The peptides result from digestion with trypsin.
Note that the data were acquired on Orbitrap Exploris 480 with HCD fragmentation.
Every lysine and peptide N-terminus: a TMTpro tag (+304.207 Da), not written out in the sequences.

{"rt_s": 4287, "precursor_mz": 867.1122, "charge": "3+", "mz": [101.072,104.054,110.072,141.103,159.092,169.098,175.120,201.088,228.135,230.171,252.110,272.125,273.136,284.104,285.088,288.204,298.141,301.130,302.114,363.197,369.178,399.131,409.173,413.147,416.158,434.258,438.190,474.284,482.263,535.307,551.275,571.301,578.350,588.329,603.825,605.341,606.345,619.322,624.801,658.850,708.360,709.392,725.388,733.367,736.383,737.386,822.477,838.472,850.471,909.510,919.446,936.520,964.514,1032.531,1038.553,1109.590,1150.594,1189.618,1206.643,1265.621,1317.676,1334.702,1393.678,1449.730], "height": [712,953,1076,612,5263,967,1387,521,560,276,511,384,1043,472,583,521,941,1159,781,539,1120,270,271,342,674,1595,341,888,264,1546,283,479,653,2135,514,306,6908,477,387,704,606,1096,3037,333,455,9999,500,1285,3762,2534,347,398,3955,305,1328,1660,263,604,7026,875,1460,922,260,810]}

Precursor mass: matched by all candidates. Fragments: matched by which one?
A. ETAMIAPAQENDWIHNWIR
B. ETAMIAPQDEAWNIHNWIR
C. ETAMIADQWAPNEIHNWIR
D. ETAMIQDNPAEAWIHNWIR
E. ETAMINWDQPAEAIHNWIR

E fits best. Totals of matched b and y ions: 12 for A, 12 for B, 12 for C, 12 for D and 23 for E.

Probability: 99%
Ions assigned: 101.07 is Q immonium, 104.05 is M immonium, 110.07 is H immonium, 141.10 is internal PA-CO, 159.09 is W immonium, 169.10 is internal PA, 175.12 is y1, 201.09 is internal AE, 228.14 is internal IN, 252.11 is internal HN, 272.13 is internal AEA, 273.14 is internal NW-CO, 288.20 is y2, 298.14 is internal PAE, 301.13 is internal NW, 302.11 is internal WD, 363.20 is y5(2+), 369.18 is internal PAEA, 416.16 is internal NWD, 434.26 is b1, 438.19 is internal HNW, 474.28 is y3, 482.26 is internal PAEAI, 535.31 is b2, 551.28 is internal IHNW, 571.30 is y4-NH3, 578.35 is a3, 588.33 is y4, 603.83 is y10(2+), 606.35 is b3, 619.32 is internal PAEAIH, 658.85 is y11-H2O(2+), 708.36 is y5-NH3, 709.39 is a4, 725.39 is y5, 737.39 is b4, 822.48 is a5, 838.47 is y6, 850.47 is b5, 909.51 is y7, 936.52 is a6, 964.51 is b6, 1038.55 is y8, 1109.59 is y9, 1150.59 is b7, 1189.62 is y10-NH3, 1206.64 is y10, 1265.62 is b8, 1317.68 is y11-NH3, 1334.70 is y11, 1393.68 is b9, 1449.73 is y12